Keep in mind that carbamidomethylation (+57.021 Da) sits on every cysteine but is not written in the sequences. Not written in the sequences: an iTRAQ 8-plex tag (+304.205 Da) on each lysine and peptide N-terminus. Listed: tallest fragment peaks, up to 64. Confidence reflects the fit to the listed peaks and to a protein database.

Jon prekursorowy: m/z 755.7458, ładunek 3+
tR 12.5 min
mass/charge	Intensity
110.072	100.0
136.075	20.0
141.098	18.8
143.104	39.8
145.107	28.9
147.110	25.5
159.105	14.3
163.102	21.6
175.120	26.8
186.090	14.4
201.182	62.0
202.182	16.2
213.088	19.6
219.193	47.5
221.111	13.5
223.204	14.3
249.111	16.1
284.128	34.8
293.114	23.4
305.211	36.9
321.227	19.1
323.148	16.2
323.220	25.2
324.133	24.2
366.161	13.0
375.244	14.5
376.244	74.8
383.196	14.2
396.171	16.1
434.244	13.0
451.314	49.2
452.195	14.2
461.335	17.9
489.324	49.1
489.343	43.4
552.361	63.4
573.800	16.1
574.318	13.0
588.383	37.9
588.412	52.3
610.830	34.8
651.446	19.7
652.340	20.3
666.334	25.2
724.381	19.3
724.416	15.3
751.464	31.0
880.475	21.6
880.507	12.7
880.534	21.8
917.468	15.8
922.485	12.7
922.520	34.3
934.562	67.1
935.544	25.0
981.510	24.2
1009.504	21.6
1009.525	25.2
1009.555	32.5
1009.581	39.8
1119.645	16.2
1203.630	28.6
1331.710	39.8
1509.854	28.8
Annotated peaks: imm H (110.072), imm Y (136.075), tag ion (305.211), int(HGQ) (323.148), int(EHG) (324.133), b1 (376.244), int(PDAV) (383.196), y1 (451.314), a2 (461.335), b2 (489.343), y2 (552.361), b7^2 (573.800), b3 (588.412), y3 (651.446), b4 (751.464), b5 (880.507), y6 (934.562), b6 (1009.555), y8 (1119.645), b8 (1203.630), b9 (1331.710)
Candidate: AIVYEEHGQPDAVTK, probability 99%
Mods: only the fixed ones; Elemental formula: C87[13C]14H161N25[15N]2O31; Mass error: -4.7 ppm; Intensity explained: 43%; From protein: Enoyl-[acyl-carrier-protein] reductase, mitochondrial (Ahy_A08g039246, A0A445BVQ2); Location: 52-66; Species: Arachis hypogaea; Neutral mass: 2264.216 Da

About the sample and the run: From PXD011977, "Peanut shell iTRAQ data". Species of origin: Arachis hypogaea. Experimental condition: run type: fraction series; material: shell; extract: high-pH reversed-phase peptide fraction; itraq channels: mixed treatment conditions. Cleavage enzyme: trypsin. MS used: TripleTOF 5600.